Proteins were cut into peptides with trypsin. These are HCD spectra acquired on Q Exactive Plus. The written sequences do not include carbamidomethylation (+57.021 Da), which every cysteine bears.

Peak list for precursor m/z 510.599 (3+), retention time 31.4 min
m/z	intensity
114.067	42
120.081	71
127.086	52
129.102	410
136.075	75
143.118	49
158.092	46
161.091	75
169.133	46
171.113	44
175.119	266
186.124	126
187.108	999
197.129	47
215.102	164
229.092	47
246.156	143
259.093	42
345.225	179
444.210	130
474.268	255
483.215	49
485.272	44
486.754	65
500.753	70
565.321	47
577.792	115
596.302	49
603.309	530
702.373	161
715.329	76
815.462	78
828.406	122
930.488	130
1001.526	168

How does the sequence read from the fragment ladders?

The neutral mass calculated from the precursor m/z 510.599 and charge 3+ is 1528.775 Da.

For the y series, read from the C-terminus and start from water plus a proton (19.018):
y1 175.119: +156.101 = R
y2 246.156: +71.037 = A
y3 345.225: +99.069 = V
y4 474.268: +129.043 = E
y5 603.309: +129.041 = E
y6 702.373: +99.064 = V
y7 815.462: +113.089 = L/I
y8 930.488: +115.026 = D
y9 1001.526: +71.038 = A
From: last y ion; to: whole peptide (MH+); difference: 528.26 = an unread stretch

Series: b; read from: N-terminus; start: a proton (1.007):
b2 215.102: +214.095 = possibly D + V (order not shown)
b? 715.329: +500.227 = an unread stretch
b? 828.406: +113.077 = L/I

Across the two ladders, b 215.102 to the complement of y 1001.526: 314.16 = possibly K + W (order not shown)

Combined: <gap 214.095><gap 314.16>ADLVEEVAR. These steps give only the mass of each gap. Each L may be isoleucine.

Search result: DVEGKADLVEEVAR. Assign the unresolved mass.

DV weighs 214.095, for the gap of 214.095.
EGK weighs 314.159, for the gap of 314.16.
The peptide's calculated mass is 1528.773 Da.

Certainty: 99%
Fragment ions: a2 (187.108); y5 (603.309); y1 (175.119); y4 (474.268); y3 (345.225); y9 (1001.526); b2 (215.102); y6 (702.373); y2 (246.156); y8 (930.488); internal-GK (186.124); b8 (828.406); y7 (815.462); b7 (715.329); internal-VA-CO (143.118); y1-NH3 (158.092); internal-VA (171.113); internal-EE (259.093)